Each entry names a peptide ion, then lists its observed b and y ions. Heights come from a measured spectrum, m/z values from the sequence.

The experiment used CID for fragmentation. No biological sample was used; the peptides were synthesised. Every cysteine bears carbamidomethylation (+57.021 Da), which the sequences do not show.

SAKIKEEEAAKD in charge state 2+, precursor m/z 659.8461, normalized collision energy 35
262.140	13	y2+
333.177	4	y3+
400.255	17	b4+
404.214	9	y4+
516.764	2	y9++
528.350	7	b5+
529.280	9	b10++
533.257	6	y5+
580.812	24	y10++
593.327	100	b11++
616.330	4	y11++
786.436	12	b7+
791.342	4	y7+
915.478	7	b8+
919.437	30	y8+
986.515	14	b9+
1032.521	26	y9+
1057.552	56	b10+

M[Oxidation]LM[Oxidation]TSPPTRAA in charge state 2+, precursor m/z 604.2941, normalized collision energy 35
261.127	9	b2+
317.193	3	y3+
408.162	5	b3+
418.241	2	y4+
474.234	4	y9++
509.210	9	b4+
515.294	22	y5+
524.252	28	b9++
530.776	2	y10++
559.770	92	b10++
596.242	41	b5+
612.346	100	y6+
693.295	2	b6+
699.378	21	y7+
790.347	1	b7+
800.426	15	y8+
891.395	4	b8+
947.461	31	y9+

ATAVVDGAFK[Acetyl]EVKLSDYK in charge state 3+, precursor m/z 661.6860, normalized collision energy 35
244.129	2	b3+
310.176	8	y2+
343.198	10	b4+
442.266	6	b5+
491.266	2	y8++
512.235	2	y4+
557.293	4	b6+
576.319	2	y9++
614.314	2	b7+
625.319	3	y5+
649.853	7	y10++
679.869	2	b13++
685.352	3	b8+
713.882	22	y12++
736.411	1	b14++
771.396	47	y13++
820.930	100	y14++
832.420	1	b9+
837.441	8	b16++
870.464	41	y15++
905.983	78	y16++
918.973	2	b17++
956.507	2	y17++

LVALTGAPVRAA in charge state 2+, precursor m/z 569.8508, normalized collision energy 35
213.160	15	b2+
284.197	25	b3+
317.193	7	y3+
371.714	2	y8++
397.281	22	b4+
416.262	1	y4+
428.256	2	y9++
463.775	9	y10++
489.808	17	b10++
498.329	44	b5+
513.314	100	y5+
525.327	23	b11++
555.350	19	b6+
584.352	20	y6+
626.387	48	b7+
641.373	95	y7+
723.440	2	b8+
742.421	75	y8+
822.508	6	b9+
855.505	17	y9+
926.542	33	y10+
978.609	3	b10+

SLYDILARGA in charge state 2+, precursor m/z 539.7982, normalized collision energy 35
201.123	21	b2+
303.178	48	y3+
364.187	13	b3+
374.215	84	y4+
439.740	42	y8++
466.764	94	b8++
479.214	19	b4+
487.299	100	y5+
495.274	45	b9++
496.282	5	y9++
592.298	44	b5+
600.383	23	y6+
705.382	39	b6+
715.410	35	y7+
776.419	26	b7+
878.473	69	y8+
932.520	76	b8+
989.541	3	b9+

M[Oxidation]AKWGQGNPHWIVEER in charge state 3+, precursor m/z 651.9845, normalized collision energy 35
219.080	4	b2+
267.131	2	b4++
304.162	37	y2+
347.175	5	b3+
359.671	4	b6++
388.181	2	b7++
416.222	4	y6++
433.204	9	y3+
445.203	4	b8++
484.751	14	y7++
493.729	4	b9++
532.273	23	y4+
533.254	63	b4+
562.259	40	b10++
590.276	11	b5+
618.810	21	y10++
645.357	60	y5+
655.298	5	b11++
682.839	7	y11++
711.350	54	y12++
718.334	11	b6+
761.375	18	b13++
775.356	7	b7+
804.389	100	y13++
825.896	51	b14++
831.436	81	y6+
868.437	32	y14++
889.398	26	b8+
890.417	33	b15++
903.955	11	y15++
968.495	9	y7+
986.451	2	b9+
1065.548	12	y8+

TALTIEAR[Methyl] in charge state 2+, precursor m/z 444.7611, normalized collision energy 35
173.092	42	b2+
189.135	3	y1+
260.172	12	y2+
286.176	37	b3+
358.719	56	y6++
387.224	32	b4+
389.214	39	y3+
394.237	2	y7++
500.308	13	b5+
502.298	53	y4+
603.346	95	y5+
629.350	5	b6+
700.388	2	b7+
716.430	100	y6+
787.467	1	y7+

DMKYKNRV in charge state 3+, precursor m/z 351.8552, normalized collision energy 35
247.075	4	b2+
274.187	28	y2+
333.668	6	b5++
340.198	19	y5++
388.230	26	y3+
404.245	100	y6++
468.740	4	b7++
469.766	36	y7++
516.325	2	y4+
538.233	2	b4+
679.389	4	y5+

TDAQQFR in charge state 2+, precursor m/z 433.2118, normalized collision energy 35
175.119	19	y1+
217.082	55	b2+
288.119	20	b3+
289.656	8	y4++
322.187	37	y2+
325.174	22	y5++
382.688	8	y6++
416.178	99	b4+
450.246	54	y3+
544.236	26	b5+
578.305	40	y4+
649.342	100	y5+
691.305	8	b6+
764.369	8	y6+

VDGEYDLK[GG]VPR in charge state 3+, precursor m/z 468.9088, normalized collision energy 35
175.119	3	y1+
215.103	21	b2+
272.172	40	y2+
307.193	29	y4++
363.735	35	y5++
371.240	43	y3+
401.167	3	b4+
421.248	6	y6++
502.780	28	y7++
517.743	6	b8++
564.230	2	b5+
567.301	3	y8++
595.812	100	y9++
613.378	13	y4+
653.325	69	y10++
679.257	10	b6+
726.462	3	y5+
792.341	6	b7+
841.489	3	y6+
1004.552	2	y7+
1034.479	3	b8+

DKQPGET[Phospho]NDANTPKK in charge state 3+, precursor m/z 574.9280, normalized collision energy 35
237.158	1	y4++
244.129	22	b2+
275.208	1	y2+
328.156	1	b6++
329.698	13	y6++
372.261	50	y3+
387.211	5	y7++
444.233	15	y8++
469.241	2	b4+
473.308	9	y4+
475.684	8	b8++
526.262	12	b5+
533.198	13	b9++
534.740	14	y9++
568.716	54	b10++
587.351	14	y5+
625.738	7	b11++
627.772	100	y11++
655.305	9	b6+
658.388	16	y6+
676.262	82	b12++
724.788	10	b13++
740.327	13	y13++
773.415	5	y7+
788.836	16	b14++
804.375	2	y14++
836.319	1	b7+
887.458	3	y8+
950.362	2	b8+
1065.388	2	b9+

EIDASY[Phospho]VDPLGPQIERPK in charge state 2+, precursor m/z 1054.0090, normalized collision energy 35
400.267	4	y3+
529.309	3	y4+
567.835	4	y10++
625.349	2	y11++
642.393	4	y5+
674.883	2	y12++
759.260	3	b6+
796.398	5	y13++
839.914	14	y14++
858.328	3	b7+
867.505	13	y7+
875.432	26	y15++
924.526	26	y8+
932.946	8	y16++
973.355	21	b8+
980.956	2	b17++
989.488	4	y17++
1037.610	8	y9+
1134.663	100	y10+
1183.492	4	b10+
1240.513	3	b11+
1249.690	13	y11+
1348.758	5	y12+
1465.625	1	b13+
1578.709	1	b14+
1707.751	1	b15+
1864.884	2	y16+

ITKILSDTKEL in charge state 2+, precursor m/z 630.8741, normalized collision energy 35
215.139	8	b2+
261.145	8	y2+
285.205	2	b5++
328.721	6	b6++
343.234	19	b3+
346.677	3	y6++
386.234	4	b7++
389.239	13	y3+
403.219	3	y7++
456.318	89	b4+
459.761	4	y8++
490.287	65	y4+
500.806	10	b9++
523.808	95	y9++
565.327	93	b10++
569.402	65	b5+
574.332	75	y10++
605.314	33	y5+
656.434	21	b6+
692.346	84	y6+
771.461	67	b7+
805.430	100	y7+
872.509	30	b8+
918.514	68	y8+
1000.604	58	b9+
1046.609	29	y9+
1129.646	6	b10+
1147.657	6	y10+